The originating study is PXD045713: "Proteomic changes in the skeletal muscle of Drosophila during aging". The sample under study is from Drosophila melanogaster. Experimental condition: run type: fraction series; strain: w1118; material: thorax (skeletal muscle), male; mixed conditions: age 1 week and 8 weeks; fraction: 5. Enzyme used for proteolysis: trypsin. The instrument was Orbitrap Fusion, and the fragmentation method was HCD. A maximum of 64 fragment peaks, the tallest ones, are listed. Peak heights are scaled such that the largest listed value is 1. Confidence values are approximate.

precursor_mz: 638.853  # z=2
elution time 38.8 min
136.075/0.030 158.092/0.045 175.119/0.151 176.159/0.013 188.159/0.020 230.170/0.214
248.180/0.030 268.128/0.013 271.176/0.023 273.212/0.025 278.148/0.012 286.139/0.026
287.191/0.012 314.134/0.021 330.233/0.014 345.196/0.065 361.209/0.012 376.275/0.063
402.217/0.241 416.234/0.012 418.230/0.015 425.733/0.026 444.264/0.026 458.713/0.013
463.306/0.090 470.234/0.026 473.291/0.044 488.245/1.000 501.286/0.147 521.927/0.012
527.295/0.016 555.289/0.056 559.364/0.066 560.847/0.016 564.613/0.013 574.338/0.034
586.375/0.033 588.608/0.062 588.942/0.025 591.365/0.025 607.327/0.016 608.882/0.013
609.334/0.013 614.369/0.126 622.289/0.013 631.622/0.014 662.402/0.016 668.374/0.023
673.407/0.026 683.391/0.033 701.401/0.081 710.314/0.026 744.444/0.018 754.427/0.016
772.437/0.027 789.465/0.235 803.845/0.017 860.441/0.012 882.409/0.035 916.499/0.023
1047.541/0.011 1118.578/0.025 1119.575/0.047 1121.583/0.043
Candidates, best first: {"(tmt)-MGHIYGTLR": "90%"}
Modifications: a TMT 6/10/11-plex tag on the N-terminus
Molecular formula: C54[13C]4H94N15[15N]O14S
Matched intensity: 17%
Bond coverage: 5 of 8
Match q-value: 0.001
Protein: DREF transcription factor (Dref, O96083)
Organism: Drosophila melanogaster
Observed mass: 1275.691 Da
Order not fixed by the main ion series: Y5-L8
Marked peaks: 136.075 [Y immonium], 158.092 [y1-NH3], 175.119 [y1], 230.170 [cleaved tag], 271.176 [y2-NH3], 361.209 [b1], 418.230 [b2], 527.295 [a3], 555.289 [b3], 609.334 [y5], 668.374 [b4], 916.499 [y8]